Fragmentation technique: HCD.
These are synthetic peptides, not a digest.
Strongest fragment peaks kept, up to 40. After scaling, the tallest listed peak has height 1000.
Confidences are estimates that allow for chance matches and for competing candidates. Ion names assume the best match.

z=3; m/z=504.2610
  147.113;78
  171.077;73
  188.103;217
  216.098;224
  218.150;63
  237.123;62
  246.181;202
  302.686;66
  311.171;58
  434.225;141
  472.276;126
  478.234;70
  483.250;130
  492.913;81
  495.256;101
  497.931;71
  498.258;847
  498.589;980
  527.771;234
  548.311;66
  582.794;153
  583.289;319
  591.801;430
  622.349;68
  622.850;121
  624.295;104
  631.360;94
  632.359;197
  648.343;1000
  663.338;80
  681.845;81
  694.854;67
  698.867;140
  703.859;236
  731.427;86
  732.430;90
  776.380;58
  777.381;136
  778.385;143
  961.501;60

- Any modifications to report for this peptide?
  Reportable modification: yes; carbamidomethylation on C5.

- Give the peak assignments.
  - 147.113: y(1)
- 188.103: a(2)
- 216.098: b(2)
- 246.181: y(2)
- 311.171: b(3)-H2O
- 472.276: y(4)
- 498.258: parent-H2O 3+
- 498.589: parent-NH3 3+
- 527.771: y(9) 2+
- 582.794: y(10)-H2O 2+
- 583.289: y(10)-NH3 2+
- 591.801: y(10) 2+
- 624.295: b(11)-H2O 2+
- 648.343: y(11) 2+
- 698.867: y(12) 2+

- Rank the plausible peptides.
  NTLQC[Carbamidomethyl]TAHLPEVK
Reliability: secure

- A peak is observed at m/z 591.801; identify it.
  Ion y(10) 2+ is the peak at m/z 591.801: the last 10 residues (QCTAHLPEVK), charge 2+.

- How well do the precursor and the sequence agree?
  The calculated m/z comes out at 504.2609, for an error of +0.1 ppm.

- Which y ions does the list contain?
  y1, y2, y4, y9, y10, y11 and y12.

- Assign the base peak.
  m/z 648.343 corresponds to y(11) 2+, i.e. the last 11 residues (LQCTAHLPEVK), charge 2+.